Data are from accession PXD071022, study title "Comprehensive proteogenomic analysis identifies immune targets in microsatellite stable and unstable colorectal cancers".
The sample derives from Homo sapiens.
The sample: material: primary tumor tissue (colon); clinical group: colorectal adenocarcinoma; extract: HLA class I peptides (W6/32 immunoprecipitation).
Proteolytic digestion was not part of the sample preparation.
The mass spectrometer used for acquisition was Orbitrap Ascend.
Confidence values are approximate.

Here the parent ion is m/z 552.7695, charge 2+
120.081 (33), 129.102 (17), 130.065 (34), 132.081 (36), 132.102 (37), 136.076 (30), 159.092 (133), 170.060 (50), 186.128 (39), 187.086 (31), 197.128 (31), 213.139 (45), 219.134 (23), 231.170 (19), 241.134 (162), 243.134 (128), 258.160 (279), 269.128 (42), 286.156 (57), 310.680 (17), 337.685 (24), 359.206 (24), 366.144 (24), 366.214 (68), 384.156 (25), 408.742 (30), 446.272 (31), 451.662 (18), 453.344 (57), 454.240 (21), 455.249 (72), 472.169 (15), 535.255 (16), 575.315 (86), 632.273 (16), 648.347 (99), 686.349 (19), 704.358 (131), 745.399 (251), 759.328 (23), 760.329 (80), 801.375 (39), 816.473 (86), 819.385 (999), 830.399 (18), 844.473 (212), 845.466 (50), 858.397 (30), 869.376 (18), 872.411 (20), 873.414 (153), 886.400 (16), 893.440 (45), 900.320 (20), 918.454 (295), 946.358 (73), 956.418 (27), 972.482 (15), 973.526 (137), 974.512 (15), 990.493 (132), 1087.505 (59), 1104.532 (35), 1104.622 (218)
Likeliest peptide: WVDEERASL - 0.99
Monoisotopic mass: 1103.5247 Da; Mass error: -0.3 ppm; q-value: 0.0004; Protein's organism: Homo sapiens
Peak annotations:
| m/z | ion |
|---|---|
| 132.102 | y1 |
| 159.092 | imm. W |
| 219.134 | y2 |
| 258.160 | a2 |
| 286.156 | b2 |
| 446.272 | y4 |
| 575.315 | y5 |
| 686.349 | y6-H2O |
| 704.358 | y6 |
| 801.375 | y7-H2O |
| 819.385 | y7 |
| 869.376 | b7-NH3 |
| 886.400 | b7 |
| 918.454 | y8 |
| 956.418 | b8-NH3 |
| 1104.532 | precursor |